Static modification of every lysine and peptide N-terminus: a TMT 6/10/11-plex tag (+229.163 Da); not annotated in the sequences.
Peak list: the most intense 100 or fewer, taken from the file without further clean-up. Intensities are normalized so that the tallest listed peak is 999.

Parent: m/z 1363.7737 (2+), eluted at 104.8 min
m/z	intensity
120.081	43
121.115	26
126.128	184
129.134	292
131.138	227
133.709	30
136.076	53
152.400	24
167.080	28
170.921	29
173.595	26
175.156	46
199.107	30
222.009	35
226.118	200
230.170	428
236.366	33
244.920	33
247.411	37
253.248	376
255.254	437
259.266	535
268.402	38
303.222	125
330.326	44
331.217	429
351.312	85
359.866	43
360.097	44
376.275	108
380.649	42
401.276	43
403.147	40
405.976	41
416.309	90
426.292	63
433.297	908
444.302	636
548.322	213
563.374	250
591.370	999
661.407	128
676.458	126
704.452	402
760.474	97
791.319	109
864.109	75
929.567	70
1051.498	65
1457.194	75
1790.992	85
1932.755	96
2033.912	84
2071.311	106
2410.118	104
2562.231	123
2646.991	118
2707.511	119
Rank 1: TLFLPQYTDADFILVVLS(+27.99)GK
Probability: 0.45
Runners-up: TIFLPQYTDADFILVVLS(+27.99)GK [0.45]
Measured neutral mass: 2725.533 Da
Peaks accounted for (first sequence): 120.081 is imm. F, 126.128 is reporter, 129.134 is reporter, 131.138 is reporter, 136.076 is imm. Y, 226.118 is PQ internal, 230.170 is intact tag, 303.222 is a1+, 331.217 is b1+, 376.275 is y1+, 403.147 is TDAD internal, 416.309 is a2+, 426.292 is b2-H2O+, 433.297 is y2+, 444.302 is b2+, 548.322 is y3+, 563.374 is a3+, 591.370 is b3+, 661.407 is y4+, 676.458 is a4+, 704.452 is b4+, 760.474 is y5+, 929.567 is b6+

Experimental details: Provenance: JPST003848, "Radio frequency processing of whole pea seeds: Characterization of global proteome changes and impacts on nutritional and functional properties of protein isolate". Source organism: Lathyrus oleraceus subsp. oleraceus. Protease: trypsin. The data come from Q Exactive.